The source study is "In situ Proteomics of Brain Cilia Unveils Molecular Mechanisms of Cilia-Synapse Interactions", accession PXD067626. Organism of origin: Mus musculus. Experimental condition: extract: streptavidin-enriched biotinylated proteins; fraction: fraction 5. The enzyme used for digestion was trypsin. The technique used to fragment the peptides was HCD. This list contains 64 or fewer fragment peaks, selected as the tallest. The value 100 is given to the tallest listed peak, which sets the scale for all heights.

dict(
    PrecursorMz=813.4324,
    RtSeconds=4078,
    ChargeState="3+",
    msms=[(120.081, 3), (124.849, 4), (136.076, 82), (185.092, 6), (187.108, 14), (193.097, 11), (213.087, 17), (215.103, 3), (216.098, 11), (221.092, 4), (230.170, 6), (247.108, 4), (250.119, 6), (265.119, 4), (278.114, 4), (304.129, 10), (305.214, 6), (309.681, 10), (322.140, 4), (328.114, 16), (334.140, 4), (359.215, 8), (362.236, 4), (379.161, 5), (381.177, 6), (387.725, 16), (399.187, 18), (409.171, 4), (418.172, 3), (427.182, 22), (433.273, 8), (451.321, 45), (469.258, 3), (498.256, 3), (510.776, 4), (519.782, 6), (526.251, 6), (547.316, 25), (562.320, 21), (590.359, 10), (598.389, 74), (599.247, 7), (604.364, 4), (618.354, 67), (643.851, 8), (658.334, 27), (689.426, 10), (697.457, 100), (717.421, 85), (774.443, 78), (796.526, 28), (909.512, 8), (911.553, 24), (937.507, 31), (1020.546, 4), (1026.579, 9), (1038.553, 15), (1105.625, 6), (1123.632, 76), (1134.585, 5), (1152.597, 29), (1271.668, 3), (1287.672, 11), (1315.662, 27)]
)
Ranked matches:
- [TMTpro]-GANAVGYTNYPDN[Deamidated]VVFK[TMTpro]	high
Error: -0.9 ppm
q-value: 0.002
Observed mass: 2437.275 Da
Fragment ions: 120.081: imm(F) | 136.076: imm(Y) | 185.092: internal-PD-CO | 187.108: internal-N[Deamidated]V-CO | 193.097: internal-GY-CO | 213.087: internal-PD | 215.103: internal-N[Deamidated]V | 216.098: internal-TN | 221.092: internal-GY | 247.108: internal-YT-H2O | 250.119: internal-NY-CO | 265.119: internal-YT | 278.114: internal-NY | 304.129: internal-GYT-H2O | 305.214: cleaved tag | 322.140: internal-GYT | 328.114: internal-PDN[Deamidated] | 362.236: b1 | 379.161: internal-YTN | 427.182: internal-PDN[Deamidated]V | 433.273: b2 | 451.321: y1 | 526.251: internal-PDN[Deamidated]VV | 547.316: b3 | 562.320: y7++ | 590.359: a4 | 598.389: y2 | 618.354: b4 | 643.851: y8++ | 689.426: a5 | 697.457: y3 | 717.421: b5 | 774.443: b6 | 796.526: y4 | 909.512: a7 | 911.553: y5 | 937.507: b7 | 1020.546: b8-H2O | 1026.579: y6 | 1038.553: b8 | 1105.625: y7-H2O | 1123.632: y7 | 1134.585: b9-H2O | 1152.597: b9 | 1287.672: a10 | 1315.662: b10